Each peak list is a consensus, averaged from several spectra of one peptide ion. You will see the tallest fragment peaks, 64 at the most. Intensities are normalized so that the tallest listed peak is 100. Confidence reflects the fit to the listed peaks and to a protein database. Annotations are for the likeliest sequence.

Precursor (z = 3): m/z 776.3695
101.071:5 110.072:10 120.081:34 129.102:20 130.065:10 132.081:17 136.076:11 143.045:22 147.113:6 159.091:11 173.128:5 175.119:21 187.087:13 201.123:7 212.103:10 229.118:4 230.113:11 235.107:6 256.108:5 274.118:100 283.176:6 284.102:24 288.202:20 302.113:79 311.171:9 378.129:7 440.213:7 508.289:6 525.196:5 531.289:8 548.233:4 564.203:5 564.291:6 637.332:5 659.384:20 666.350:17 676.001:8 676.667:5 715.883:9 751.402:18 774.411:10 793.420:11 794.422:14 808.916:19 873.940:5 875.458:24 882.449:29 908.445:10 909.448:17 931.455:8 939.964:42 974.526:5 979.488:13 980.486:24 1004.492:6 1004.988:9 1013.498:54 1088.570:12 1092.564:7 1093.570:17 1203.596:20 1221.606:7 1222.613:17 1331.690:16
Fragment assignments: y1 175.119; y2 288.202; y4 531.289; y5 659.384; y6 774.411; y7 875.458; y8 974.526; y9 1088.570; y10 1203.596; y11 1331.690; y11^2+ 666.350; y12^2+ 715.883; y13^2+ 751.402; y14^2+ 808.916; y15^2+ 882.449; y16^2+ 939.964; y17^2+ 1013.498; y17^3+ 676.001; b2 302.113; b4 564.203; y15-NH3^2+ 873.940; y16-NH3^2+ 931.455; y17-H2O^2+ 1004.492; y17-NH3^2+ 1004.988; b2-H2O 284.102; a2 274.118; int(VT-CO) 173.128; int(VT) 201.123; int(DFD) 378.129; int(FDFD) 525.196; imm. F 120.081; imm. W 159.091
Sequences that fit:
  DWFDFDAVKDNVTDKNELR [99%]
Formula: C103H151N27O35 | Share of listed intensity explained: 66% | Bonds covered: 16 of 18 | Residues whose order the peaks leave open: D1-W2, N16-E17

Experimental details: The sample analysed here came from Escherichia coli. MS/MS fragmentation: HCD.